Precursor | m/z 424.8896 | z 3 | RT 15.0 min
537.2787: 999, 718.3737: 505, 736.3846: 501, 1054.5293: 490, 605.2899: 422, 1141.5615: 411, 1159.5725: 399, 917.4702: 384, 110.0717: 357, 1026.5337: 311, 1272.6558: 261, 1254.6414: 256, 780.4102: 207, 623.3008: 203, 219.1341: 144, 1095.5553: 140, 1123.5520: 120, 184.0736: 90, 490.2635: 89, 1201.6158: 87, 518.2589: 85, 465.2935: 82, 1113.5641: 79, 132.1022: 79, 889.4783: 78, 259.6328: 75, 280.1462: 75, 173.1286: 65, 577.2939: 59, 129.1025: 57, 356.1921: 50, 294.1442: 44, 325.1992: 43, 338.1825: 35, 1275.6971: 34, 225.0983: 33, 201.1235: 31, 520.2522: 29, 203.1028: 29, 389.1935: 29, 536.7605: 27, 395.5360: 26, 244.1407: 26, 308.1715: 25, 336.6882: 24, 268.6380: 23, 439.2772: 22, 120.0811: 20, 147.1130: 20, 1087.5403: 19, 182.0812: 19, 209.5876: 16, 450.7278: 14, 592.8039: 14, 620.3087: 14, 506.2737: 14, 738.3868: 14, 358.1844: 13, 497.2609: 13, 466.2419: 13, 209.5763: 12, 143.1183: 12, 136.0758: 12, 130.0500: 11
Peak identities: immonium H at 110.0717, y1+ at 132.1022, y2-H2O+ at 201.1235, y2+ at 219.1341, HS internal at 225.0983, SR internal at 244.1407, b3-NH3+ at 308.1715, b3+ at 325.1992, y3-H2O+ at 338.1825, y3+ at 356.1921, b8-NH3++ at 450.7278, PRPD internal at 466.2419, SRHH internal at 518.2589, b5-NH3+ at 520.2522, b5+ at 537.2787, y10-NH3++ at 592.8039, y6-H2O+ at 718.3737, y6+ at 736.3846, b7+ at 780.4102, a8+ at 889.4783, b8+ at 917.4702, a9+ at 1026.5337, b9+ at 1054.5293, y9-NH3+ at 1087.5403, a10+ at 1113.5641, b10-H2O+ at 1123.5520, b10+ at 1141.5615, y10+ at 1201.6158, p+ at 1272.6558
Matches:
1. APRPDSRHHSL (confidence 99%)
Calculated mass: 1271.6483 Da
Precursor error: -1.1 ppm
Intensity explained: 69%
Bonds covered: 7 of 10
Organism: Homo sapiens
Neutral mass: 1271.647 Da

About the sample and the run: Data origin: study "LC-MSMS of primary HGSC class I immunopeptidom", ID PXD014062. In terms of species, the sample is from Homo sapiens. Sample preparation did not include digestion with a protease. Data were collected on Q Exactive HF.